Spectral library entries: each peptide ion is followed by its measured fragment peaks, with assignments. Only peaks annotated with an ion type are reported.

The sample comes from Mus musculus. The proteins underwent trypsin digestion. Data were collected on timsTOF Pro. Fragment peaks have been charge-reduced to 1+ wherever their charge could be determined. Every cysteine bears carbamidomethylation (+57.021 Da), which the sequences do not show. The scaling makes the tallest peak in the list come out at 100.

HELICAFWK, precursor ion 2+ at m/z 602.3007
239.110;13 [a2]
249.095;2 [b2-H2O]
267.109;22 [b2]
316.163;11 [y2-NH3]
327.151;11 [b5++]
333.191;33 [y2]
362.177;20 [b3-H2O]
379.143;11 [internal CAF]
380.189;20 [b3]
480.257;11 [y3]
493.274;33 [b4]
653.310;19 [b5]
696.350;7 [a6]
706.335;5 [b6-H2O]
711.324;36 [y5]
724.344;63 [b6]
824.412;18 [y6]
843.418;23 [a7]
871.415;77 [b7]
937.501;44 [y7]
1066.534;9 [y8]
1203.589;100 [precursor]
Confidence in the match: high, 99%